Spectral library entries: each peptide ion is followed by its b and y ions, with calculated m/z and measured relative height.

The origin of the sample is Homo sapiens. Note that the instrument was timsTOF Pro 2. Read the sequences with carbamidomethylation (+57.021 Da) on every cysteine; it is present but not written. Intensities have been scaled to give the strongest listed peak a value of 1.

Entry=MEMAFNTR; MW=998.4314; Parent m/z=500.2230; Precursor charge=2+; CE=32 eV
390.210: 0.46 (y3),
537.278: 0.43 (y4),
608.315: 1.00 (y5),
610.236: 0.25 (b5),
739.356: 0.45 (y6),
868.398: 0.71 (y7)

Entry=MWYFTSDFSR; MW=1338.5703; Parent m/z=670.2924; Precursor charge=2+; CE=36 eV
481.190: 0.42 (b3),
524.246: 0.29 (y4),
611.278: 0.55 (y5),
712.326: 0.48 (y6),
859.394: 0.26 (y7),
1022.458: 1.00 (y8)

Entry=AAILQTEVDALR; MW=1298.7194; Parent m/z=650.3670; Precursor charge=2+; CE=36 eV
256.166: 0.84 (b3),
359.240: 0.90 (y3),
369.250: 0.57 (b4),
474.267: 0.57 (y4),
573.336: 0.56 (y5),
702.378: 1.00 (y6),
803.426: 0.73 (y7),
931.484: 0.63 (y8),
1044.568: 0.37 (y9)

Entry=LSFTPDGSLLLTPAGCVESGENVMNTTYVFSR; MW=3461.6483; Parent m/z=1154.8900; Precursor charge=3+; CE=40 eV
409.219: 0.36 (y3),
449.239: 0.71 (b4),
508.288: 0.55 (y4),
559.769: 1.00 (y9++),
671.351: 0.31 (y5),
802.872: 0.60 (y14++),
873.446: 0.54 (y7),
916.928: 0.57 (y16++),
918.457: 0.72 (b9),
987.489: 0.70 (y8),
1109.499: 0.51 (y20++),
1118.530: 0.25 (y9),
1144.625: 0.62 (b11),
1160.023: 0.53 (y21++),
1217.598: 0.53 (y10),
1245.672: 0.64 (b12),
1273.107: 0.61 (y23++),
1460.684: 0.62 (y12),
1507.715: 0.20 (y28++)

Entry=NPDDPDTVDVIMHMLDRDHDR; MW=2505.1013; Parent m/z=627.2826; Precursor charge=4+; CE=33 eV
427.205: 0.65 (y3),
597.775: 0.44 (y9++),
663.296: 0.67 (y10++),
719.838: 1.00 (y11++),
755.284: 0.25 (b7),
769.372: 0.65 (y12++),
826.885: 0.72 (y13++),
876.419: 0.54 (y14++),
984.457: 0.73 (y16++)

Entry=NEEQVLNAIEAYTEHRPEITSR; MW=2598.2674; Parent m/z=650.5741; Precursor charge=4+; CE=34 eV
476.283: 0.79 (y4),
600.262: 0.51 (b5),
694.849: 0.66 (y11++),
702.378: 0.50 (y6),
713.346: 0.56 (b6),
730.368: 1.00 (y12++),
794.889: 0.73 (y13++),
851.431: 0.90 (y14++),
886.950: 0.67 (y15++),
898.427: 0.78 (b8),
1000.513: 0.76 (y17++),
1050.048: 0.70 (y18++)

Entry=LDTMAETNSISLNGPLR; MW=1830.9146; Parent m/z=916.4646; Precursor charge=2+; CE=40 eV
330.166: 0.64 (b3),
442.277: 0.56 (y4),
461.206: 0.92 (b4),
532.244: 0.85 (b5),
556.320: 0.59 (y5),
661.286: 0.51 (b6),
669.404: 0.70 (y6),
756.436: 0.70 (y7),
762.334: 0.31 (b7),
869.520: 0.76 (y8),
956.552: 0.45 (y9),
1070.595: 1.00 (y10),
1171.643: 0.25 (y11),
1300.686: 0.57 (y12),
1371.723: 0.50 (y13)

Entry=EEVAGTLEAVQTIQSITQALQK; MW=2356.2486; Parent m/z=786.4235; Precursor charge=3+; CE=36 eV
259.092: 0.57 (b2),
388.255: 0.54 (y3),
459.293: 0.75 (y4),
587.267: 0.97 (b6),
587.351: 0.73 (y5),
615.856: 0.74 (y11++),
688.399: 0.61 (y6),
700.351: 0.38 (b7),
801.483: 0.54 (y7),
829.394: 0.39 (b8),
888.515: 0.46 (y8),
900.431: 1.00 (b9),
1000.555: 0.43 (y19++),
1016.573: 0.85 (y9),
1127.558: 0.38 (b11),
1129.658: 0.34 (y10),
1228.606: 0.10 (b12),
1358.764: 0.22 (y12)